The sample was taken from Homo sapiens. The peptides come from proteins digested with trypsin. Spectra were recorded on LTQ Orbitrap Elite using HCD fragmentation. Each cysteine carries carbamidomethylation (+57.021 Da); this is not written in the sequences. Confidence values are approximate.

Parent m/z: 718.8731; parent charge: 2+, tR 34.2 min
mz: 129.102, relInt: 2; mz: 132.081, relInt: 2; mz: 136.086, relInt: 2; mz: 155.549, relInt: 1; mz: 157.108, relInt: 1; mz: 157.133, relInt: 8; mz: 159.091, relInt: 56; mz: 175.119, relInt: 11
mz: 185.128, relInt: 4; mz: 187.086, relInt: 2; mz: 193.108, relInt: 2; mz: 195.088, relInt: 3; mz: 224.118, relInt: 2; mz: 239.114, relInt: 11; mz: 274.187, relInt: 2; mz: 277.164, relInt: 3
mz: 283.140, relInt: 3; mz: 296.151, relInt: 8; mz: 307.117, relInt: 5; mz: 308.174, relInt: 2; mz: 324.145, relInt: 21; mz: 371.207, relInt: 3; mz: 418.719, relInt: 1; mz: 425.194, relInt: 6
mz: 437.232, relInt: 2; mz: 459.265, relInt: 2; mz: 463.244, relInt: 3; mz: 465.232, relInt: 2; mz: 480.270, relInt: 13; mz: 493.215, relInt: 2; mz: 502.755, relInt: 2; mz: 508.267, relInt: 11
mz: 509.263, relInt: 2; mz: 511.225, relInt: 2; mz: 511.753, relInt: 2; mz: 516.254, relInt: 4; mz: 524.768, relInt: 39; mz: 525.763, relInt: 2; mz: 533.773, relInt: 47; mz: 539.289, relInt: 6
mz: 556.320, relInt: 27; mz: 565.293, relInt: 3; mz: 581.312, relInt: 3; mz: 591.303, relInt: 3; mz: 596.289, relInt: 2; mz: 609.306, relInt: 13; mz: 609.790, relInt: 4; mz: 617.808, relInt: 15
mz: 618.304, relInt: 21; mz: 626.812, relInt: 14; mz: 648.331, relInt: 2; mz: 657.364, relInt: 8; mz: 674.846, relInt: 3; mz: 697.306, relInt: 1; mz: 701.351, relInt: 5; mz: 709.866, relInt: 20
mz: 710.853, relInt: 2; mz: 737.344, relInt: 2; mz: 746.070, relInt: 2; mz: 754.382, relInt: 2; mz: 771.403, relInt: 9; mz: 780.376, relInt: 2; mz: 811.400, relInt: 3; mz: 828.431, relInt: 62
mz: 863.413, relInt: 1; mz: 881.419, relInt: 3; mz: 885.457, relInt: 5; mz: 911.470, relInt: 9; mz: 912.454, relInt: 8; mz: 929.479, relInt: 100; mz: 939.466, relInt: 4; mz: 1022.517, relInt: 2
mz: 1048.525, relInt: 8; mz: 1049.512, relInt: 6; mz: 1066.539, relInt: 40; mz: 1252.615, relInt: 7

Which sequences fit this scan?
ALWHTGNTPGQVR
Certainty: 99%

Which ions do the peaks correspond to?
y1-H2O+ at 157.108, a2+ at 157.133, W immonium at 159.091, y1+ at 175.119, b2+ at 185.128, internal-HT at 239.114, y2+ at 274.187, internal-PGQ at 283.140, internal-WH-CO at 296.151, internal-WH at 324.145, b3+ at 371.207, internal-WHT at 425.194, internal-LWH at 437.232, y4+ at 459.265, a4+ at 480.270, b4+ at 508.267, y10-H2O++ at 524.768, y10++ at 533.773, y5-NH3+ at 539.289, y5+ at 556.320, b5-H2O+ at 591.303, b5+ at 609.306, y11-H2O++ at 617.808, y11-NH3++ at 618.304, y11++ at 626.812, b6-H2O+ at 648.331, y6+ at 657.364, y12-NH3++ at 674.846, precursor-H2O++ at 709.866, y7-NH3+ at 754.382, y7+ at 771.403, b7+ at 780.376, y8-NH3+ at 811.400, y8+ at 828.431, b8-H2O+ at 863.413, b8+ at 881.419, y9-H2O+ at 911.470, y9-NH3+ at 912.454, y9+ at 929.479, y10-H2O+ at 1048.525, y10-NH3+ at 1049.512, y10+ at 1066.539, y11+ at 1252.615